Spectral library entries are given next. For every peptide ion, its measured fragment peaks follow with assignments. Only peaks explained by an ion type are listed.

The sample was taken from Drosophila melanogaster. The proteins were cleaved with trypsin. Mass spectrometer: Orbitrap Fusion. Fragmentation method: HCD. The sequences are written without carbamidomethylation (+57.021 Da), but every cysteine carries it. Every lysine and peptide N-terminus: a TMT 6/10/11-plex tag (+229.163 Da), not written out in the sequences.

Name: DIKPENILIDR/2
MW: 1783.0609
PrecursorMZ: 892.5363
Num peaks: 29
158.092 11 y1-17
175.119 99 y1
230.169 100 intact tag
273.119 9 y2-17
345.196 33 b1
430.286 8 a2
458.279 8 b2
471.347 13 IK internal
516.314 8 y4
521.319 10 b5(2+)
578.342 40 b6(2+)
634.883 53 b7(2+)
663.899 8 y9(2+)
691.426 41 b8(2+)
720.442 68 y10(2+)
726.410 6 y6-17
743.440 23 y6
747.969 7 b9(2+)
787.543 6 a3
805.477 10 b10(2+)
815.539 38 b3
883.535 10 p-18(2+)
884.023 24 p-17(2+)
969.535 62 y8
1041.636 7 b5
1155.680 16 b6
1268.760 10 b7
1381.841 9 b8
1439.868 29 y10
How sure: near certain

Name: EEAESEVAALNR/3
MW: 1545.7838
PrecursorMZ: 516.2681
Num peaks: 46
112.087 5 imm R-17
115.087 8 AA-28 internal
143.081 6 AA internal
143.118 6 VA-28 internal
157.133 6 AL-28 internal
158.092 7 y1-17
171.113 8 VA internal
175.119 31 y1
185.128 5 AL internal
189.087 6 ES-28 internal
199.071 16 ES-18 internal
201.123 4 EV-28 internal
217.082 13 ES internal
228.134 5 LN internal
229.118 2 EV internal
230.170 11 intact tag
242.150 6 VAA internal
256.165 3 AAL internal
272.135 24 y2-17
289.161 12 y2
331.217 5 a1
359.212 15 b1
385.219 9 y3-17
402.246 23 y3
456.256 5 y4-17
460.260 10 a2
473.283 56 y4
488.255 49 b2
527.293 5 y5-17
531.297 12 a3
541.283 3 b3-18
544.320 100 y5
559.292 53 b3
643.388 34 y6
660.340 18 a4
688.335 62 b4
747.372 11 a5
754.420 3 y7-18
757.356 40 b5-18
772.430 7 y7
775.367 37 b5
859.463 7 y8
876.415 23 a6
886.399 14 b6-18
904.409 56 b6
1003.476 2 b7
How sure: near certain

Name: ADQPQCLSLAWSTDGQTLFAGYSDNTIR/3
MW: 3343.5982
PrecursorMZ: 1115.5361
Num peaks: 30
120.081 15 imm F
136.076 33 imm Y
159.091 88 imm W
175.119 73 y1
212.103 20 QT-18 internal
226.118 23 QP internal
230.114 13 QT internal
230.170 55 intact tag
276.133 13 FAG internal
416.234 49 b2
503.293 50 y4
544.293 100 b3
618.321 15 y5
705.351 25 y6
769.403 71 b5
868.415 13 y7
901.433 16 a6
925.436 49 y8
929.434 45 b6
996.474 52 y9
1014.525 15 a7
1042.520 38 b7
1111.539 57 b8-18
1129.546 49 b8
1143.540 77 y10
1242.637 43 b9
1256.619 24 y11
1313.666 51 b10
1357.670 28 y12
1542.761 18 y14
How sure: near certain